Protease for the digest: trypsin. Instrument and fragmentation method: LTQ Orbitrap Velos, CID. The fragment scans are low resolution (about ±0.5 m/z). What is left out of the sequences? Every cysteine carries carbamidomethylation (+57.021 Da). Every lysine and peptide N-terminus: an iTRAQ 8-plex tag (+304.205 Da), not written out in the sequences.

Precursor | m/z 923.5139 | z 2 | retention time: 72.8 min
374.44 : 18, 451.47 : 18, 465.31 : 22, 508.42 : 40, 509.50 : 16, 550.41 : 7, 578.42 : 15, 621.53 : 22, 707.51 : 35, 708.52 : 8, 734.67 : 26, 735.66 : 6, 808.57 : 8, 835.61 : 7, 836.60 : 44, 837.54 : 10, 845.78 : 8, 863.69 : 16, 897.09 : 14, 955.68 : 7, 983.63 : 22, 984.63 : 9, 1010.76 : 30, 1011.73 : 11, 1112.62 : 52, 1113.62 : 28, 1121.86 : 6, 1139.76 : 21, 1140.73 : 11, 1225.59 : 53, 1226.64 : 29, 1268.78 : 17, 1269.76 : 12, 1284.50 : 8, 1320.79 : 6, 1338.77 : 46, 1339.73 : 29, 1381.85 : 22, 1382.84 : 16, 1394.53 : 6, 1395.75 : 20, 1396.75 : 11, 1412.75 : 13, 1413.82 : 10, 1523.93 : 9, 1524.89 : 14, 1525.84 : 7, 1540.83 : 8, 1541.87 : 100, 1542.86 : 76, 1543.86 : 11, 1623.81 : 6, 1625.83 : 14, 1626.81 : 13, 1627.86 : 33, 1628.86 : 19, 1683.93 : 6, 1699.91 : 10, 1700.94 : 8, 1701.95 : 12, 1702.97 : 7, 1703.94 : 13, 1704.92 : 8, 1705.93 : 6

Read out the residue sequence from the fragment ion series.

The precursor at m/z 923.5139 with charge 2+ has a neutral mass of 1845.013 Da.

y fragments, read from the C-terminus, starting with one water and one proton (19.018):
y1 451.47: +432.45 = K(+304.21)
y2 508.42: +56.95 = G
y3 621.53: +113.11 = L/I
y4 734.67: +113.14 = L/I
y5 863.69: +129.02 = E
y6 1010.76: +147.07 = F
y7 1139.76: +129.00 = E
y8 1268.78: +129.02 = E
y9 1381.85: +113.07 = L/I
Gap between the last y ion and the whole peptide (MH+): 464.17 = C(+57.02) with the terminal +304.21

b ladder, starting at 1.007 for a proton, read from the N-terminus:
b1 465.31: +464.30 = C(+57.02) with the terminal +304.21
b2 578.42: +113.11 = L/I
b3 707.51: +129.09 = E
b4 836.60: +129.09 = E
b5 983.63: +147.03 = F
b6 1112.62: +128.99 = E
b7 1225.59: +112.97 = L/I
b8 1338.77: +113.18 = L/I
b9 1395.75: +56.98 = G
The gap from the last b ion to the whole peptide (MH+, less water) is 432.26, which corresponds to K(+304.21)

CLEEFELLGK matches; calculated mass 1845.017 Da. Note that the steps do not separate L from I.

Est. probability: 0.99
Annotated peaks: b7 = 1225.59; b6 = 1112.62; b8 = 1338.77; b4 = 836.60; y2 = 508.42; b3 = 707.51; y6 = 1010.76; b8 isotope = 1339.73; b7 isotope = 1226.64; b6 isotope = 1113.62; y4 = 734.67; b1 = 465.31; y3 = 621.53; b5 = 983.63; y9 = 1381.85; y7 = 1139.76; b9 = 1395.75; y1 = 451.47; y8 = 1268.78; y2 isotope = 509.50; y9 isotope = 1382.84; y5 = 863.69; b2 = 578.42; y8 isotope = 1269.76; y6 isotope = 1011.73; b9 isotope = 1396.75; y7 isotope = 1140.73; b4 isotope = 837.54; b5 isotope = 984.63; b3 isotope = 708.52; a4 = 808.57; y5-H2O = 845.78; a2 = 550.41; a5 = 955.68; y4 isotope = 735.66; b8-H2O = 1320.79; y7-H2O = 1121.86